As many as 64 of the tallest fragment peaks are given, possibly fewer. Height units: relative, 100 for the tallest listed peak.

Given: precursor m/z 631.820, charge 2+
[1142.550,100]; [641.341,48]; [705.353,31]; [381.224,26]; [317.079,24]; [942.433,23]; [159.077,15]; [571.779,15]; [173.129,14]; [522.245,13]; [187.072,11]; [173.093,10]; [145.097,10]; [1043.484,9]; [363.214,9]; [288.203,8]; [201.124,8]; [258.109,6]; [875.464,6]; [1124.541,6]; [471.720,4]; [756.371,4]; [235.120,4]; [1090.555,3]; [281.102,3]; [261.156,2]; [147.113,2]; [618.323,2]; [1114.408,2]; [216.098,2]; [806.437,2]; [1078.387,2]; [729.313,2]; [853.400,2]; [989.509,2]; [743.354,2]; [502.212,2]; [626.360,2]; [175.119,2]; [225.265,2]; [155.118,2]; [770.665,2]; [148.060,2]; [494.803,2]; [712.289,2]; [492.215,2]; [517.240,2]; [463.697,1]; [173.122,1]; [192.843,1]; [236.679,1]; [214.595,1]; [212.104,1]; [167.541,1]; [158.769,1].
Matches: {"TATNGISSNGVNK": 0.99}
Monoisotopic mass: 1261.6262 Da
Residues the ladder does not order: T1-A2, G5-I6, S8-V11
Fragment annotation: 705.353 -> y7 | 173.093 -> b2 | 145.097 -> a2 | 875.464 -> y9 | 1090.555 -> y11 | 261.156 -> y2 | 147.113 -> y1 | 618.323 -> y6 | 989.509 -> y10

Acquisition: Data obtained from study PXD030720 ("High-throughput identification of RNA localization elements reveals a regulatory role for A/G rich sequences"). organism=Mus musculus. Sample conditions: material: RNA pull-down eluate from differentiated neuronal cell lysate; extract: desthiobiotinylated RNA affinity purification. The proteins underwent trypsin digestion. Source instrument: Q Exactive HF. The peak lists were processed by MaxQuant, which moves fragments of known charge to their 1+ m/z.